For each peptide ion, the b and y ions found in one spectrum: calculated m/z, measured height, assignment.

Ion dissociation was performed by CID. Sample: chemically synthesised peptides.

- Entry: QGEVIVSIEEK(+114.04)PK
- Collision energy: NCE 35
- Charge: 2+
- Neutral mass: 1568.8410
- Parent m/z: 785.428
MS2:
244.166, 100 [y2] | 315.130, 50 [b3] | 414.198, 90 [b4] | 429.240, 40 [y6^2] | 472.756, 40 [y7^2]
486.303, 250 [y3] | 522.290, 40 [y8^2] | 527.282, 90 [b5] | 578.832, 70 [y9^2] | 615.346, 170 [y4]
626.351, 150 [b6] | 628.366, 50 [y10^2] | 663.849, 40 [b11^2] | 692.888, 170 [y11^2] | 712.375, 30 [b12^2]
713.383, 60 [b7] | 721.398, 100 [y12^2] | 744.389, 480 [y5] | 826.467, 40 [b8] | 857.473, 190 [y6]
944.505, 999 [y7] | 955.509, 50 [b9] | 1043.573, 719 [y8] | 1084.552, 50 [b10] | 1156.657, 270 [y9]
1255.726, 80 [y10] | 1326.690, 190 [b11] | 1423.743, 10 [b12]

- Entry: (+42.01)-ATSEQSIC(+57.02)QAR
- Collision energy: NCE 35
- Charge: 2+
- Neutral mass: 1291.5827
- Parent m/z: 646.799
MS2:
215.103, 20 [b2] | 246.156, 110 [y2] | 302.135, 30 [b3] | 367.684, 10 [y6^2] | 374.215, 180 [y3]
431.177, 160 [b4] | 431.714, 30 [y7^2] | 496.235, 20 [y8^2] | 534.245, 999 [y4] | 539.751, 120 [y9^2]
559.236, 80 [b5] | 590.275, 440 [y10^2] | 734.361, 370 [y6] | 759.352, 220 [b7] | 862.420, 300 [y7]
919.383, 100 [b8] | 991.463, 50 [y8] | 1047.441, 50 [b9] | 1078.495, 10 [y9] | 1118.478, 380 [b10]
1179.542, 10 [y10]

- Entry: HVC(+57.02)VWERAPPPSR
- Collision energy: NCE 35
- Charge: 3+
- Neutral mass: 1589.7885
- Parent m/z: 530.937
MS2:
175.119, 50 [y1] | 228.632, 10 [y4^2] | 237.135, 170 [b2] | 277.158, 10 [y5^2] | 359.204, 20 [y3]
390.727, 110 [y7^2] | 397.165, 20 [b3] | 406.181, 10 [b6^2] | 455.249, 30 [y8^2] | 456.257, 50 [y4]
484.232, 130 [b7^2] | 496.234, 50 [b4] | 519.751, 170 [b8^2] | 548.288, 70 [y9^2] | 553.309, 110 [y5]
568.277, 50 [b9^2] | 597.823, 120 [y10^2] | 616.803, 30 [b10^2] | 624.346, 70 [y6] | 665.330, 20 [b11^2]
677.838, 999 [y11^2] | 682.313, 40 [b5] | 708.846, 60 [b12^2] | 727.372, 769 [y12^2] | 811.356, 20 [b6]

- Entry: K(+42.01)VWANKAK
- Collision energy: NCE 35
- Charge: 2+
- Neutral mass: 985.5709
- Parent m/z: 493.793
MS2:
147.113, 10 [y1] | 218.150, 40 [y2] | 270.181, 210 [b2] | 346.245, 20 [y3] | 359.206, 20 [y6^2]
385.221, 10 [b6^2] | 456.261, 110 [b3] | 460.288, 60 [y4] | 527.298, 50 [b4] | 531.325, 170 [y5]
641.341, 30 [b5] | 717.404, 999 [y6] | 769.436, 30 [b6] | 816.473, 50 [y7] | 840.473, 110 [b7]

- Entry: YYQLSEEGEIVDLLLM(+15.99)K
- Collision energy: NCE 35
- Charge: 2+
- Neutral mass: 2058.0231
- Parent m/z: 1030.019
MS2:
294.148, 30 [y2] | 327.134, 40 [b2] | 407.232, 390 [y3] | 455.193, 220 [b3] | 520.316, 360 [y4]
568.277, 150 [b4] | 633.400, 260 [y5] | 638.347, 30 [y11^2] | 655.309, 120 [b5] | 748.427, 959 [y6]
784.351, 170 [b6] | 802.926, 20 [y14^2] | 847.496, 789 [y7] | 866.956, 420 [y15^2] | 913.394, 310 [b7]
948.487, 20 [y16^2] | 960.580, 619 [y8] | 970.415, 100 [b8] | 1089.622, 230 [y9] | 1099.458, 340 [b9]
1146.644, 999 [y10] | 1212.542, 480 [b10] | 1275.687, 719 [y11] | 1311.610, 500 [b11] | 1404.729, 400 [y12]
1426.637, 170 [b12] | 1491.761, 709 [y13] | 1539.721, 280 [b13] | 1604.845, 300 [y14] | 1652.805, 350 [b14]
1732.904, 20 [y15] | 1765.889, 100 [b15] | 1895.967, 20 [y16] | 1912.925, 50 [b16]

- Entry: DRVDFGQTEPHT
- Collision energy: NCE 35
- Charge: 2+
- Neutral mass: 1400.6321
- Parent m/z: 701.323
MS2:
257.124, 30 [y2] | 272.135, 10 [b2] | 354.177, 210 [y3] | 371.204, 40 [b3] | 483.220, 20 [y4]
486.231, 230 [b4] | 584.267, 70 [y5] | 633.299, 90 [b5] | 641.794, 579 [b11^2] | 643.810, 360 [y11^2]
769.348, 30 [y7] | 818.379, 70 [b7] | 916.416, 180 [y8] | 919.427, 70 [b8] | 1031.443, 50 [y9]
1048.469, 999 [b9] | 1130.511, 20 [y10] | 1145.522, 50 [b10]